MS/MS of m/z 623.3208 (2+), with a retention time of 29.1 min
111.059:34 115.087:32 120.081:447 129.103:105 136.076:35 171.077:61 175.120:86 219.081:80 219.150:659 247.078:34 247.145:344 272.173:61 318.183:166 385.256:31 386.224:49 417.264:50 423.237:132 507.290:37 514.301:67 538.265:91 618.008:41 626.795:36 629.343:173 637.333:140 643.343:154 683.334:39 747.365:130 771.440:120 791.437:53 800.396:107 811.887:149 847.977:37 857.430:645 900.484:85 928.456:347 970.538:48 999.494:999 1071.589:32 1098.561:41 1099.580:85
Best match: FVAAGYVDTFR
Confidence: 0.99
Formula: C59H84N14O16
Theoretical neutral mass: 1244.6190 Da
Precursor mass error: +6.5 ppm
Matched intensity: 59%
Bond coverage: 8 of 10
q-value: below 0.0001
Order not fixed by the main ion series: A4-G5, T9-F10
Ions assigned: 999.494 is y(9)+, 219.150 is a(2)+, 120.081 is immonium F, 928.456 is y(8)+, 247.145 is b(2)+, 318.183 is b(3)+, 637.333 is y(5)+, 423.237 is y(3)+, 800.396 is y(6)+, 538.265 is y(4)+, 175.120 is y(1)+, 1098.561 is y(10)+, 136.076 is immonium Y
Further peaks fit a co-eluting peptide: RFLPDIDLEKEEIPR (3+), giving 272.173 is y(2)+, 385.256 is y(3)+, 417.264 is b(3)+, 514.301 is y(4)+, 629.343 is b(5)+, 643.343 is y(5)+, 771.440 is y(6)+, 900.484 is y(7)+, 970.538 is b(8)+, 1099.580 is b(9)+

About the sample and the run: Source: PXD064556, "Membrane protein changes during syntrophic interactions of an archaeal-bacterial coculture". Species listed for the study: Nitratidesulfovibrio vulgaris str. Hildenborough and Methanococcus maripaludis S2. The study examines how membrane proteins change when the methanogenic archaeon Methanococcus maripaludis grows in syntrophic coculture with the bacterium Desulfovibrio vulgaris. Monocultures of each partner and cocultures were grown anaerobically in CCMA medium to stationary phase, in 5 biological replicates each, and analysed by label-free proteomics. The sample: material: whole cells; medium: CCMA medium, anaerobic, 37 °C; time: stationary phase. The proteins were cleaved with trypsin. Recorded with HCD fragmentation (instrument: Orbitrap Exploris 480).